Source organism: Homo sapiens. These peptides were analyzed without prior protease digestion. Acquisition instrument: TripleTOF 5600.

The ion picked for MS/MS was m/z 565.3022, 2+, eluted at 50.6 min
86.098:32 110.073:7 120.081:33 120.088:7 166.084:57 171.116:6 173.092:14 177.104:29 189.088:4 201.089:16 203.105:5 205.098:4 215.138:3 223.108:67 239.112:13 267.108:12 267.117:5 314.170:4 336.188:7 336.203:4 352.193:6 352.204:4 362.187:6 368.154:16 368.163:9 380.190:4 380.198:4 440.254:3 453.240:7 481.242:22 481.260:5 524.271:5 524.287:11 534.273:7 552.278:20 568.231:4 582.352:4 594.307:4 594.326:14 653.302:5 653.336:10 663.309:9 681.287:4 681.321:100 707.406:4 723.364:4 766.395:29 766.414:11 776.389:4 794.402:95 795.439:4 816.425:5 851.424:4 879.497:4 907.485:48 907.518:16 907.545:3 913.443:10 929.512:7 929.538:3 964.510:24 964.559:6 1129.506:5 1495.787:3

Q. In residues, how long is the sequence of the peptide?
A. A total of 10 residues.

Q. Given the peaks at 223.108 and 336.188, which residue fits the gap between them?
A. A residue mass of 113.084, that of leucine or isoleucine (L/I), matches the observed gap of 113.080.

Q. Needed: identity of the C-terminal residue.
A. Phenylalanine [F].

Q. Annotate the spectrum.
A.
166.084 y(1)
223.108 y(2)
336.188 y(3)
816.425 y(7)
929.512 y(8)
201.089 b(2)
314.170 b(3)
552.278 b(5)
681.321 b(6)
794.402 b(7)
907.485 b(8)
964.510 b(9)
205.098 y(2)-H2O
534.273 b(5)-H2O
663.309 b(6)-H2O
776.389 b(7)-H2O
173.092 a(2)
766.414 a(7)
879.497 a(8)
215.138 int IT
239.112 int TH
267.108 int HE
368.154 int THE
380.190 int HEI
481.242 int EITH
86.098 imm(L/I)
110.073 imm(H)
120.081 imm(F)

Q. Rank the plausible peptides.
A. AEITHEIIGF
Confidence: 0.99

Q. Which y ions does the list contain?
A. y1, y2, y3, y7 and y8.